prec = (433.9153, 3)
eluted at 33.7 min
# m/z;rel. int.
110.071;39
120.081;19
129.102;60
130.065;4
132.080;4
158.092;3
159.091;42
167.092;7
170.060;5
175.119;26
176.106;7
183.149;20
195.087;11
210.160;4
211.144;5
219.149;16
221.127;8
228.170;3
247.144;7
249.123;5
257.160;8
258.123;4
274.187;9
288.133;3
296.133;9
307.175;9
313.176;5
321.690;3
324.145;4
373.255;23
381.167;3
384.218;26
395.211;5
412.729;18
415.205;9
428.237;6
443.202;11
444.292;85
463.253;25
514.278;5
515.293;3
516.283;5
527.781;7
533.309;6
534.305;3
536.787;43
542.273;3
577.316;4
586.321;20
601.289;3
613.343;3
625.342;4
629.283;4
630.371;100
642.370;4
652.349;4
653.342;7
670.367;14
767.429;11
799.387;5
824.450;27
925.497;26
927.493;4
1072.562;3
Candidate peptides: {"KVFTGHWAVVR": "99%"}
PTMs: none | Molecular formula: C62H94N18O13 | Calculated mass: 1298.7248 Da | Precursor mass error: -0.5 ppm | Cleavages seen: 10 of 10 | From protein: Endonuclease/exonuclease/phosphatase family domain-containing protein 1 (EEPD1, Q7L9B9) | Precursor neutral mass: 1298.724 Da
Identified fragments: {"immonium H": 110.07, "immonium F": 120.08, "y1-NH3": 158.09, "immonium W": 159.09, "GH-CO internal": 167.09, "y1": 175.12, "GH internal": 195.09, "b2-H2O": 210.16, "b2-NH3": 211.14, "VF-CO internal": 219.15, "FT-CO internal": 221.13, "b2": 228.17, "VF internal": 247.14, "FT internal": 249.12, "y2-NH3": 257.16, "WA internal": 258.12, "y2": 274.19, "TGH internal": 296.13, "y5-NH3 2+": 307.18, "HW internal": 324.15, "y3": 373.26, "GHW internal": 381.17, "y6 2+": 384.22, "y7 2+": 412.73, "precursor-NH3 3+": 428.24, "FTGH internal": 443.20, "y4": 444.29, "y8 2+": 463.25, "b5-H2O": 515.29, "b5-NH3": 516.28, "y9-H2O 2+": 527.78, "b5": 533.31, "y9 2+": 536.79, "y10-H2O 2+": 577.32, "y10 2+": 586.32, "y5-NH3": 613.34, "y5": 630.37, "a6": 642.37, "b6-H2O": 652.35, "b6-NH3": 653.34, "b6": 670.37, "y6": 767.43, "y7": 824.45, "y8": 925.50, "y9": 1072.56}

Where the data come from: In terms of species, the sample is from Homo sapiens. Proteins were subjected to digestion with trypsin. Fragmentation by HCD.